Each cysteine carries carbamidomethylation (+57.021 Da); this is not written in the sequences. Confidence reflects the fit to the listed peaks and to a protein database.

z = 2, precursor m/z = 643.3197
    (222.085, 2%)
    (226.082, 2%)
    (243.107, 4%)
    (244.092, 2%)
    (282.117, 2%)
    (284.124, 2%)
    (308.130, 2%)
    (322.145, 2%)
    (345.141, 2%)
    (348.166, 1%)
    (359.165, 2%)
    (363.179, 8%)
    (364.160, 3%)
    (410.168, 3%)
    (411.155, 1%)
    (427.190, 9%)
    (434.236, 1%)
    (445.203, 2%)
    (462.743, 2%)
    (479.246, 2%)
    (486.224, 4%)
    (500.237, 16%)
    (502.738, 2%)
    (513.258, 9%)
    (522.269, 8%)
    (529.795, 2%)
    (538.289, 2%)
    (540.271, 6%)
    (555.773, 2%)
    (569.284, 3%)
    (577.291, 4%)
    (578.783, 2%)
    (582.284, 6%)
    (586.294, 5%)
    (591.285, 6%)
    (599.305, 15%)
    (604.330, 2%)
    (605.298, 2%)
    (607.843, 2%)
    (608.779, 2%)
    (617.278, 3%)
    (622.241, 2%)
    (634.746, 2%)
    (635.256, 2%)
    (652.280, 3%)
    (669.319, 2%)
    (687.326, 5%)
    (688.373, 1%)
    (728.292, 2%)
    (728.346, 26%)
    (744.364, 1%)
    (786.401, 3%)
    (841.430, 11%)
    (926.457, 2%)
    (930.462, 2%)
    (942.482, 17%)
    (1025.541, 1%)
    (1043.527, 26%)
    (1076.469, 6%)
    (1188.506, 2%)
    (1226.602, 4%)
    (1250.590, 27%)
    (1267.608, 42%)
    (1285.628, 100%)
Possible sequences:
* NQTTIEVHGMR, probability 99%
Mods: none; Monoisotopic mass: 1284.6245 Da; Share of listed intensity explained: 64%; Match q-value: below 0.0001; Species: Saccharomyces cerevisiae; Precursor neutral mass: 1284.625 Da; Residues the ladder does not order: G9-R11
Peak assignments: 1285.628 precursor | 1043.527 y9 | 728.346 y6 | 942.482 y8 | 500.237 y4 | 599.305 y5 | 841.430 y7 | 427.190 b4-H2O | 513.258 y9-H2O^2 | 522.269 y9^2 | 363.179 y3 | 582.284 y5-NH3 | 540.271 b5-H2O | 586.294 y10^2 | 687.326 b6 | 243.107 b2 | 577.291 y10-H2O^2 | 786.401 b7 | 669.319 b6-H2O | 226.082 b2-NH3 | 445.203 b4 | 462.743 y8-H2O^2

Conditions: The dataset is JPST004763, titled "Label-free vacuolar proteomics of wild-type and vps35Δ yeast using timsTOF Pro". Biological source: Saccharomyces cerevisiae. Sample details: strain: BY4741; material: isolated vacuoles; genotype: vps35 deletion; time: stationary phase. Enzyme used for proteolysis: trypsin. The instrument was timsTOF Pro.